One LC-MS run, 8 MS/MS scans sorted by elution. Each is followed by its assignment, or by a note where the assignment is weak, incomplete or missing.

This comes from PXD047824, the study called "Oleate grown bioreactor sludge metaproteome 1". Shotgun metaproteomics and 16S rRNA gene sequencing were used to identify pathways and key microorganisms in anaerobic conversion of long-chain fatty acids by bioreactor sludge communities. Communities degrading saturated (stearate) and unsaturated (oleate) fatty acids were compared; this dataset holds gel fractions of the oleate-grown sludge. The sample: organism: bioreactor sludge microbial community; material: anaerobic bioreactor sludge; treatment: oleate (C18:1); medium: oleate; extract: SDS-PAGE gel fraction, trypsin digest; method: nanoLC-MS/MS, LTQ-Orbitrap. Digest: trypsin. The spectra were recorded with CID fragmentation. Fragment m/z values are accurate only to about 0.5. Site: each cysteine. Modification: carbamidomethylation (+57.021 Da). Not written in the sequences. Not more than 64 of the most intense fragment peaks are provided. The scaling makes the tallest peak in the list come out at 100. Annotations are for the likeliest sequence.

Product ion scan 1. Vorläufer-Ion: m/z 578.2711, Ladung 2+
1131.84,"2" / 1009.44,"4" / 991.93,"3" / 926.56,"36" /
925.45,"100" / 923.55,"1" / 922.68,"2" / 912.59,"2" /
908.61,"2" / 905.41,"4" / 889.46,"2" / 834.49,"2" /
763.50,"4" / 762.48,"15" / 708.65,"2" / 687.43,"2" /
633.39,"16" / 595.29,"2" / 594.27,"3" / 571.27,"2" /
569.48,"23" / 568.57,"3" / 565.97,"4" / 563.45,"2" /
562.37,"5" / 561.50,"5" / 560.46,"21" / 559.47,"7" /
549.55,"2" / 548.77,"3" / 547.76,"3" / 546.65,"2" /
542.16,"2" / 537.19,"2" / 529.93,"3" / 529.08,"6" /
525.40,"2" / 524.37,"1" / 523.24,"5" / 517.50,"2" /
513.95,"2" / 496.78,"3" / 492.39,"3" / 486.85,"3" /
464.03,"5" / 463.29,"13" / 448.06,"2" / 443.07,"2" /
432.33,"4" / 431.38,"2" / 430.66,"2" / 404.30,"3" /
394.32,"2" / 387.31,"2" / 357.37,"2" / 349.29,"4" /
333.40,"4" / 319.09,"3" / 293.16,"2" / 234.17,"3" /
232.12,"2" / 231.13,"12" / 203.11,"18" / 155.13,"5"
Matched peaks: {"234.17": "y2", "333.40": "y3", "633.39": "y6", "762.48": "y7", "925.45": "y8", "463.29": "y8 2+", "231.13": "b2", "394.32": "b3", "523.24": "b4", "594.27": "b5", "1009.44": "b9", "905.41": "b8-NH3", "203.11": "a2", "569.48": "precursor-H2O 2+", "524.37": "b4 iso1", "763.50": "y7 iso1", "926.56": "y8 iso1"}
Best match: VMYEANDVSK
Match confidence: 0.99
Specificity: one end was not made by the enzyme

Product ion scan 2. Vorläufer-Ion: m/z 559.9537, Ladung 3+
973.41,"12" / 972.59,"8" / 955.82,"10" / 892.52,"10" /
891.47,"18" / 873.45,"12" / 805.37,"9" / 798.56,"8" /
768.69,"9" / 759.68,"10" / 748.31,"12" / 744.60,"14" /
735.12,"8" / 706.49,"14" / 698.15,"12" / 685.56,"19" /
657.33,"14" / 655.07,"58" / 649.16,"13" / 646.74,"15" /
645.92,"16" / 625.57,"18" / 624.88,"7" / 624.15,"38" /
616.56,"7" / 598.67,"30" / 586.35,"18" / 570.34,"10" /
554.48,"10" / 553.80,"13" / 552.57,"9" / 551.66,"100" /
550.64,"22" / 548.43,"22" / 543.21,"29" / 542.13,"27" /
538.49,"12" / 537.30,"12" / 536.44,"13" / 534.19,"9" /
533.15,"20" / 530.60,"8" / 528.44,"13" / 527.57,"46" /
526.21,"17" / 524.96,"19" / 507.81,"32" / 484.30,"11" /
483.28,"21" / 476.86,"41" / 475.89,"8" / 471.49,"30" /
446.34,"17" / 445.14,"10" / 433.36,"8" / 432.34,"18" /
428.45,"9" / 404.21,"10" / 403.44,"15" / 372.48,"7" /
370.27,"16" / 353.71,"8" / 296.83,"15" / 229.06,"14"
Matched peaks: {"432.34": "y4", "296.83": "y5 2+", "706.49": "y6", "805.37": "y7", "403.44": "y7 2+", "476.86": "y8 2+", "527.57": "y9 2+", "598.67": "y11 2+", "655.07": "y12 2+", "768.69": "y15 2+", "370.27": "b5", "483.28": "b6", "625.57": "b8", "873.45": "b10", "972.59": "b11", "624.15": "b13 2+", "536.44": "b7-H2O"}
Best match: AAAGVLAATM[+15.9949]VNCGSLR
Match confidence: 0.99
Specificity: one end was not made by the enzyme

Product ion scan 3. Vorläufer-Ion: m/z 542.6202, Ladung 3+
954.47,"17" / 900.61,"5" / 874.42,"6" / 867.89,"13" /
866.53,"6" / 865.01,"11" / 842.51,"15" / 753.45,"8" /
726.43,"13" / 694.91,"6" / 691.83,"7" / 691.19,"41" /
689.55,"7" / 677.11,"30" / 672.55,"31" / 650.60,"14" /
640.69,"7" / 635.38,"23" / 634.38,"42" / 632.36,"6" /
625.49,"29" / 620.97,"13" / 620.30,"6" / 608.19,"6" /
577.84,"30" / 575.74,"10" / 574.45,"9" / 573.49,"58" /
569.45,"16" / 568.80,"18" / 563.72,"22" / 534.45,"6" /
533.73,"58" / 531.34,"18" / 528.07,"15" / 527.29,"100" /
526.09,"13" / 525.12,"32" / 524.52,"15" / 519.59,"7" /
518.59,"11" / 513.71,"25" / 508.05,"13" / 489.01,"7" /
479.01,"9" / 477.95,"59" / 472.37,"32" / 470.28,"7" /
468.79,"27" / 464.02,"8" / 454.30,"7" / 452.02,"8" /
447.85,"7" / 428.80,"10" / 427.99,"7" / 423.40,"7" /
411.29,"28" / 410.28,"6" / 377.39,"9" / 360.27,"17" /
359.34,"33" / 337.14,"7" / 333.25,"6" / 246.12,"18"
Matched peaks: {"246.12": "y2", "359.34": "y3", "472.37": "y4", "573.49": "y5", "672.55": "y6", "508.05": "y10 2+", "525.12": "b5", "954.47": "b10", "477.95": "b10 2+", "527.29": "b11 2+", "577.84": "b12 2+", "634.38": "b13 2+", "691.19": "b14 2+", "726.43": "b15 2+", "454.30": "y4-H2O", "468.79": "b10-H2O 2+", "568.80": "b12-H2O 2+", "625.49": "b13-H2O 2+", "526.09": "b5 iso1", "574.45": "y5 iso1"}
Best match: GSHGWSGEGVVTLIAR
Match confidence: 0.99
Specificity: one end was not made by the enzyme

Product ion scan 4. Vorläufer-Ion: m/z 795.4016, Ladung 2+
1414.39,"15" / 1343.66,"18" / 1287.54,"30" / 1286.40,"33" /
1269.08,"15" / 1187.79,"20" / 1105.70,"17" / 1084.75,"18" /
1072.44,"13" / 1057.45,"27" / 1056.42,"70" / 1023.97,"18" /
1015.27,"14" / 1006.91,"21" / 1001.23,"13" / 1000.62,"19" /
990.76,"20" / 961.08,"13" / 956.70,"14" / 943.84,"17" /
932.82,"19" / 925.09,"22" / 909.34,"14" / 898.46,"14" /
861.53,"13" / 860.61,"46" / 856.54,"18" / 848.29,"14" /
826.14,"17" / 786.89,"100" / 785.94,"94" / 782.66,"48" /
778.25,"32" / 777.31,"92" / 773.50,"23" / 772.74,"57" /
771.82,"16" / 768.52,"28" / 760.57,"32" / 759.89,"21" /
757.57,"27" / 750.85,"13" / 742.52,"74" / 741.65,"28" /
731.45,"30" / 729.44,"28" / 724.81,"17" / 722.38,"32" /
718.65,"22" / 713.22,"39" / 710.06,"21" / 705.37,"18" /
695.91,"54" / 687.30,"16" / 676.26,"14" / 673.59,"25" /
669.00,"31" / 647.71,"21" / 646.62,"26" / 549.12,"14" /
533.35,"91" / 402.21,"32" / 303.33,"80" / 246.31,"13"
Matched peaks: {"246.31": "y2", "303.33": "y3", "402.21": "y4", "533.35": "y5", "646.62": "y6", "860.61": "y8", "710.06": "y13 2+", "729.44": "b7", "1056.42": "b10", "1187.79": "b11", "1343.66": "b13", "785.94": "precursor-H2O 2+", "861.53": "y8 iso1", "1057.45": "b10 iso1"}
Best match: VADEENATLIMVGAR with an M+1 precursor
Match confidence: 0.99

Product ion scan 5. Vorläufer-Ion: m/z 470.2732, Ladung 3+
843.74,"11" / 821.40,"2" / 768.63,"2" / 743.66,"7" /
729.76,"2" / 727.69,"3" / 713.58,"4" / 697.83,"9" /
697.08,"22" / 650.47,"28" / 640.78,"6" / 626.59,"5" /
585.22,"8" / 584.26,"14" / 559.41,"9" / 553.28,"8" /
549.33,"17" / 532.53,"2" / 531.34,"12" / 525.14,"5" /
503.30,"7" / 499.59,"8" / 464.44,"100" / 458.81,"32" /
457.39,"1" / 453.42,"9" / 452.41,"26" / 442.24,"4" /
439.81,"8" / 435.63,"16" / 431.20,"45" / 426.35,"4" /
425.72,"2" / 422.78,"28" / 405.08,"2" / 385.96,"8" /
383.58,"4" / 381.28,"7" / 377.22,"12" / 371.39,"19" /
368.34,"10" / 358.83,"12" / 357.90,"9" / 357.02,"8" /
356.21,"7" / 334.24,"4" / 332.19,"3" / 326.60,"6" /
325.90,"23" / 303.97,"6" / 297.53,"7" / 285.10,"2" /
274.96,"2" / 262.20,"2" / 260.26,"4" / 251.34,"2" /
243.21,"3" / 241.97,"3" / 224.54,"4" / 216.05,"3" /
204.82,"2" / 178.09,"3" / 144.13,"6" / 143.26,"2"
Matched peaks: {"650.47": "y5", "325.90": "y5 2+", "499.59": "y8 2+", "584.26": "y10 2+", "431.20": "y7 2+ or b8 2+", "531.34": "b5-H2O or y4-H2O", "549.33": "y4 or b5", "464.44": "precursor-H2O 3+"}
Best match: QIGLHPLTNFLR
Match confidence: 0.98
Specificity: one end was not made by the enzyme

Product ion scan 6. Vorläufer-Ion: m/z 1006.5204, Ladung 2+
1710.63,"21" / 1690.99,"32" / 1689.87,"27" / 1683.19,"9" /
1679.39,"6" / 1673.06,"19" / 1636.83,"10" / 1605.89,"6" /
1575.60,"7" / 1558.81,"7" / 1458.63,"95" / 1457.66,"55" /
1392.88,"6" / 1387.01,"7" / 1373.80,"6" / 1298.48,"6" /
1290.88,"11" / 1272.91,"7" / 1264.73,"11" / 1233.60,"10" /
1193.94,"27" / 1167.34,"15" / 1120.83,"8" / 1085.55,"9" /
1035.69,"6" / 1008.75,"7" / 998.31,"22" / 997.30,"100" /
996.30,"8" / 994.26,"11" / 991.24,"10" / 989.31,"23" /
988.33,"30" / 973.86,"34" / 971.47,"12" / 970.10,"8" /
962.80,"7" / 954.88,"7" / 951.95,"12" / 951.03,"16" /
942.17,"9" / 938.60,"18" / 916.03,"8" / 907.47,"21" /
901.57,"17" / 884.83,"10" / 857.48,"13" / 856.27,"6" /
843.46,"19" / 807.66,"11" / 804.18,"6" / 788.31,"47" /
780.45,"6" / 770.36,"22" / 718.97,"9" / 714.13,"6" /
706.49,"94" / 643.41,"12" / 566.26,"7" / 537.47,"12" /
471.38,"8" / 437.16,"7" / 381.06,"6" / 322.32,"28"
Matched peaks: {"322.32": "y2", "437.16": "y3", "938.60": "y8", "1085.55": "y9", "1458.63": "y12", "907.47": "y15 2+", "780.45": "b7", "1290.88": "b11", "1690.99": "b15", "537.47": "b5-NH3", "1272.91": "b11-H2O", "1558.81": "b14-NH3", "1673.06": "b15-H2O", "997.30": "precursor-H2O 2+"}
Best match: VVINKPEFFSEQ[+0.9840]GVDFR
Match confidence: 0.25

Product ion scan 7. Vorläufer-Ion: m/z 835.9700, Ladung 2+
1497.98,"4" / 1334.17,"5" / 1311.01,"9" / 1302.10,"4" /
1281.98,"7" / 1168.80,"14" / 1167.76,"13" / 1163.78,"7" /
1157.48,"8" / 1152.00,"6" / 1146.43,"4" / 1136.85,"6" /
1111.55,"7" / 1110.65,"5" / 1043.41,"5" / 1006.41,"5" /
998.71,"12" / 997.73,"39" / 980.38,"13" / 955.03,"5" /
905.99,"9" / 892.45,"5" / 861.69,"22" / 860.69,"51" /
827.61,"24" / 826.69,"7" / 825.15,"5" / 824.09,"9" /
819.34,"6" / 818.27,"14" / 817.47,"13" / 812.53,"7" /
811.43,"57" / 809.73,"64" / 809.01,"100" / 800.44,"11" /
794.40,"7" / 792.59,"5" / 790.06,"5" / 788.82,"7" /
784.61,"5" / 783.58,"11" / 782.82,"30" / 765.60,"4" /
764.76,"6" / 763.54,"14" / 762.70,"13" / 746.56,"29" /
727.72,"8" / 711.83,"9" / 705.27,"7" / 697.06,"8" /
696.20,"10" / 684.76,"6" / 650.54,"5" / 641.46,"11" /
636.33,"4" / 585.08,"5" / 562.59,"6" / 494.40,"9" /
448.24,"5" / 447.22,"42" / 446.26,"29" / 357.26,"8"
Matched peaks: {"650.54": "y5", "763.54": "y6", "860.69": "y7", "997.73": "y8", "1110.65": "y9", "1167.76": "y10", "705.27": "y12 2+", "811.43": "b7", "746.56": "y6-NH3", "696.20": "y12-H2O 2+", "794.40": "b7-NH3", "812.53": "b7 iso1", "861.69": "y7 iso1", "998.71": "y8 iso1"}
Best match: VYQIGLHPLTNFLR
Match confidence: 0.99
Specificity: one end was not made by the enzyme

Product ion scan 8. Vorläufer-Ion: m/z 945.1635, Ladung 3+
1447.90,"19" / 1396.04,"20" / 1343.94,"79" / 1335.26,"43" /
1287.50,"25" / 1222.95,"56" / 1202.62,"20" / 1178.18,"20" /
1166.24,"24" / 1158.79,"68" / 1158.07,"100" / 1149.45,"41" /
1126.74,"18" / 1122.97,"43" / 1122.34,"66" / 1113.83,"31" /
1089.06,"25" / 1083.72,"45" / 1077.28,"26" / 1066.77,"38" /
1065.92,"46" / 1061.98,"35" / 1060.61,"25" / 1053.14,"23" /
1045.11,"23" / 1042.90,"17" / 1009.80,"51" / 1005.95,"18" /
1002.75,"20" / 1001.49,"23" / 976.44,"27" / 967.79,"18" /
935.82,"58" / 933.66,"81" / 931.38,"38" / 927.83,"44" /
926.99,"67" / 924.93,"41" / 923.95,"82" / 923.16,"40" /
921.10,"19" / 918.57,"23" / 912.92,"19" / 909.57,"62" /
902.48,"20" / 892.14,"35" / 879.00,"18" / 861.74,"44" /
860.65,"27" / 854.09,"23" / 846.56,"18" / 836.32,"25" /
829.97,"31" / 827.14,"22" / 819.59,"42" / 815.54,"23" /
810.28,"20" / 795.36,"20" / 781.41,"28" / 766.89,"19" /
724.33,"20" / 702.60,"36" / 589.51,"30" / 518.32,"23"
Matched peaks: {"518.32": "y4", "589.51": "y5", "702.60": "y6", "815.54": "y7", "902.48": "y24 3+", "724.33": "b13 2+", "1009.80": "b18 2+", "1065.92": "b19 2+", "1122.97": "b20 2+", "1158.07": "b21 2+", "1222.95": "b22 2+", "1287.50": "b23 2+", "1343.94": "b24 2+"}
Best match: QAAALIHTSNLYYTENQVLLAEELK with an M+1 precursor
Match confidence: 0.25
Not ruled out: QAAALIHTSN[+0.9840]LYYTENQVLLAEELK (prob. 0.25); QAAALIHTSNLYYTEN[+0.9840]QVLLAEELK (prob. 0.25); Q[+0.9840]AAALIHTSNLYYTENQVLLAEELK (prob. 0.05)
The 1 Da shift has two readings: isotope or deamidation.